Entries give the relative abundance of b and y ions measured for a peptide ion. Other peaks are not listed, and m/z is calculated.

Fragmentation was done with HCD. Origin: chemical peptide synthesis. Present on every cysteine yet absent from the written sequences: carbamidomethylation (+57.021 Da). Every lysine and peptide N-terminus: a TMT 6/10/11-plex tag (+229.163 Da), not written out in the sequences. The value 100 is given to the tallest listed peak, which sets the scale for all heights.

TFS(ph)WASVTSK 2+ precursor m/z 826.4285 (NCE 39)
331.218	100	b1
376.276	92	y1
463.308	73	y2
478.286	47	b2
564.355	92	y3
663.424	31	y4
750.456	62	y5
821.493	37	y6
1007.572	15	y7

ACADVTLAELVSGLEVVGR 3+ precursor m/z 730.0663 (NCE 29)
175.119	8	y1
232.140	24	y2
331.209	9	y3
430.277	11	y4
458.267	7	y9²⁺
532.275	4	b3
559.320	16	y5
647.302	21	b4
672.404	16	y6
729.425	77	y7
746.370	29	b5
816.457	100	y8
847.418	68	b6
915.526	61	y9
960.502	48	b7
1028.610	20	y10
1031.539	23	b8
1157.652	17	y11
1160.582	52	b9
1228.690	11	y12
1273.666	15	b10

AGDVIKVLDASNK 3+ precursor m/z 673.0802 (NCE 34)
301.207	6	b1
358.229	2	b2
376.276	7	y1
473.256	28	b3
490.319	5	y2
521.837	21	b6²⁺
571.371	27	b7²⁺
572.324	4	b4
577.351	9	y3
627.913	20	b8²⁺
648.388	50	y4
666.916	8	y8²⁺
685.426	100	b9²⁺
720.945	9	b10²⁺
723.458	4	y9²⁺
763.415	14	y5
772.992	26	y10²⁺
821.482	5	b12²⁺
830.506	5	y11²⁺
859.017	5	y12²⁺
876.499	8	y6
975.567	4	y7

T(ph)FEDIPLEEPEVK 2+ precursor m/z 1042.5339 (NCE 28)
376.276	30	y1
411.184	30	b1
475.344	15	y2
558.253	4	b2
604.387	2	y3
687.295	13	b3
701.440	58	y4
802.322	64	b4
830.482	20	y5
915.406	74	b5
959.525	9	y6
1072.609	4	y7
1125.543	6	b7
1169.661	100	y8
1254.586	7	b8
1282.746	34	y9
1383.628	14	b9
1397.773	10	y10
1526.815	4	y11
1673.884	11	y12
1708.792	3	b12

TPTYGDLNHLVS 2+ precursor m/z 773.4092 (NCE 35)
205.118	1	y2
331.218	41	b1
455.261	7	y4
529.318	14	b3
614.812	57	b9²⁺
671.354	26	b10²⁺
692.382	10	b4
720.888	13	b11²⁺
749.403	7	b5
864.430	70	b6
977.514	26	b7
1091.557	100	b8

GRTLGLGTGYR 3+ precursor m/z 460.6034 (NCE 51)
175.119	100	y1
198.106	2	y3²⁺
222.150	24	b2²⁺
272.674	5	b3²⁺
287.192	32	b1
338.182	9	y2
357.727	24	b5²⁺
395.204	19	y3
414.269	7	b6²⁺
442.779	13	b7²⁺
443.293	6	b2
493.303	2	b8²⁺
496.251	10	y4
553.273	42	y5
657.424	2	b4
666.357	8	y6
714.446	8	b5
723.378	23	y7
836.462	6	y8
884.552	3	b7
937.510	4	y9

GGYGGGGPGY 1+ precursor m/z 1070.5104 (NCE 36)
182.081	1	y1
239.103	3	y2
287.192	37	b1
336.155	49	y3
344.213	80	b2
393.177	12	y4
450.198	2	y5
507.276	80	b3
564.298	74	b4
621.319	81	b5
678.341	100	b6
727.305	2	y8
735.362	100	b7
784.326	2	y9
832.415	6	b8
889.437	17	b9

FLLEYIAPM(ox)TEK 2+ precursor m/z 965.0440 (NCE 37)
376.276	42	y1
377.239	65	b1
490.323	68	b2
505.318	22	y2
603.407	46	b3
606.366	16	y3
732.449	100	b4
850.454	24	y5
895.513	84	b5
921.491	13	y6
1008.597	51	b6
1034.575	5	y7
1079.634	47	b7
1197.639	2	y8
1326.681	4	y9
1439.765	2	y10
1552.849	2	y11

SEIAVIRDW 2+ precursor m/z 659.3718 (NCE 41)
205.097	7	y1
317.202	11	b1
320.124	8	y2
446.245	39	b2
476.225	7	y3
499.813	10	b7²⁺
557.327	12	b8²⁺
559.329	40	b3
589.309	4	y4
630.366	100	b4
688.378	5	y5
729.434	65	b5
759.415	9	y6
842.518	11	b6
872.499	21	y7
1001.541	6	y8

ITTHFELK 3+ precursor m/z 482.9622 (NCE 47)
309.705	1	y3²⁺
341.708	6	b4²⁺
343.254	73	b1
376.276	70	y1
415.242	2	b5²⁺
444.302	100	b2
489.360	48	y2
545.350	91	b3
618.402	26	y3
682.409	10	b4
765.471	13	y4

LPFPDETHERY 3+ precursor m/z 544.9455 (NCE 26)
302.646	13	y4²⁺
338.182	5	y2
343.254	41	b1
353.169	18	y5²⁺
417.691	13	y6²⁺
440.307	5	b2
467.225	15	y3
475.204	1	y7²⁺
523.731	59	y8²⁺
583.806	4	b8²⁺
587.375	100	b3
597.265	1	y9²⁺
604.284	30	y4
645.791	7	y10²⁺
648.327	4	b9²⁺
705.331	23	y5
799.455	24	b5
834.374	15	y6
928.498	13	b6
949.401	22	y7
1029.545	7	b7
1046.454	23	y8

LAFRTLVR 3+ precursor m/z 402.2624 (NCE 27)
175.119	100	y1
194.139	3	y3²⁺
244.663	6	y4²⁺
274.187	27	y2
322.714	4	y5²⁺
343.254	24	b1
359.234	42	b4²⁺
387.271	36	y3
409.758	18	b5²⁺
414.291	78	b2
431.767	17	y7²⁺
466.300	47	b6²⁺
488.319	71	y4
515.834	56	b7²⁺
561.360	18	b3

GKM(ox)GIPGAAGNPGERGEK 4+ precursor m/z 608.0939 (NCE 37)
359.724	6	y4²⁺
376.276	9	y1
424.757	9	b4²⁺
481.299	29	b5²⁺
490.262	9	y13³⁺
501.283	9	y7²⁺
562.340	9	y3
586.815	6	y9²⁺
622.333	6	y10²⁺
657.852	9	y11²⁺
685.367	3	b17³⁺
686.363	18	y12²⁺
714.905	6	b11²⁺
734.889	100	y13²⁺
819.942	6	y15²⁺
1027.546	3	b17²⁺